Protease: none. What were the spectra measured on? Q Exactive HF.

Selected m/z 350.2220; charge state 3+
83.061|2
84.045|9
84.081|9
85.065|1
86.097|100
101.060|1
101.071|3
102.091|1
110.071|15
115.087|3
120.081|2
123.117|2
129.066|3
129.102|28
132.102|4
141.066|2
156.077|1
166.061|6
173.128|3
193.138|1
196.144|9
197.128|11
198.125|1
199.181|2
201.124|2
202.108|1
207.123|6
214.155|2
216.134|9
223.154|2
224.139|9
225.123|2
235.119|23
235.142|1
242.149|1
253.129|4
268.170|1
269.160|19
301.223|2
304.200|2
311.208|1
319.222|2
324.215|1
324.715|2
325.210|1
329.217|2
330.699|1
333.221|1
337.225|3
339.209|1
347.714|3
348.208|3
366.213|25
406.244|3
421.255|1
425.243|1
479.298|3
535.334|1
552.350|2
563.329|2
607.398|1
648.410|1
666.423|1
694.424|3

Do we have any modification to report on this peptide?
No.

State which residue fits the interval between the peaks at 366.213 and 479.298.
The gap equals 113.085 and corresponds to leucine or isoleucine (L/I), which has a residue mass of 113.084.

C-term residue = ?
L/I (leucine or isoleucine).

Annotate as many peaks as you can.
imm. L/I (86.097), y(3) (366.213), internal PH (235.119), y(2) (269.160), imm. H (110.071), internal SK (216.134), imm. Q-NH3 (84.045), imm. K-NH3 (84.081), b(2)-H2O (224.139), internal PH-CO (207.123), y(1) (132.102), internal IS-CO (173.128), a(1) (101.071), y(6)^2 (347.714), b(3)-H2O (337.225), y(4) (479.298), y(6) (694.424), a(2) (214.155), b(2)-NH3 (225.123), internal ISK (329.217), internal IS (201.124), b(5)-H2O (552.350), y(5)^2 (304.200), b(6)-NH3 (666.423), internal SK-H2O (198.125), internal ISK-H2O (311.208), b(6)-H2O^2 (333.221), b(2) (242.149), b(4)-NH3 (425.243)

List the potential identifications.
QLISKIPHI [0.99]

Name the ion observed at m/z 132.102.
The signal at m/z 132.102 corresponds to y(1), namely the last residue (I), charge 1+.

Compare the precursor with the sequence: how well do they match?
m/z (calc) = 350.2220; error = +0.1 ppm.

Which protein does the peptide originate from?
Eukaryotic translation initiation factor 5 (EIF5, P55010), residues 328 to 336.